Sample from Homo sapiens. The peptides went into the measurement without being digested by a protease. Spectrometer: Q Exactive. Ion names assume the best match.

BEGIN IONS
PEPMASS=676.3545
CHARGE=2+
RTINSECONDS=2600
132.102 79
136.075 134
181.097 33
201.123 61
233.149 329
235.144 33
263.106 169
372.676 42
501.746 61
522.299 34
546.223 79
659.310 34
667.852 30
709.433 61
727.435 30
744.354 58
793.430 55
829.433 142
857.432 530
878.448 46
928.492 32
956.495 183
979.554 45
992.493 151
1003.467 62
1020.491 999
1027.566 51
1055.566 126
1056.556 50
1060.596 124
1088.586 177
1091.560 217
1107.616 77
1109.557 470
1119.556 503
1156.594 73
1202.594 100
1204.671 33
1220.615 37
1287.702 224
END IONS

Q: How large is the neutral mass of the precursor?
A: It is 1350.694 Da, since (m/z − 1.00728) × 2 gives that value.

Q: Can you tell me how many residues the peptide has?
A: A total of 11 residues.

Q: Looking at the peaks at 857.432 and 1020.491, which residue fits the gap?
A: Gap: 163.059 | Match: tyrosine (Y) | Residue mass: 163.063

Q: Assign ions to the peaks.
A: y1 (132.102); y2 (233.149); y8 (979.554); y9 (1107.616); y10 (1204.671); b6 (744.354); b6^2 (372.676); b7 (857.432); b8 (1020.491); b9 (1119.556); b10 (1220.615); b2-CH4SO (181.097); b7-CH4SO (793.430); b8-CH4SO (956.495); b8-NH3 (1003.467); b8-H2O^2 (501.746); b9-CH4SO (1055.566); b10-H2O (1202.594); a7 (829.433); a8 (992.493); a9 (1091.560); p-NH3^2 (667.852); int(VT) (201.123); imm Y (136.075)

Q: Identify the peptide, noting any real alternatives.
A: M[Oxidation]PQNRTIYVTL - 99%

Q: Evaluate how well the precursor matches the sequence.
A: By calculation the m/z is 676.3556, which means an error of -1.6 ppm.

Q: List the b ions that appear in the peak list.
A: b6, b7, b8, b9 and b10.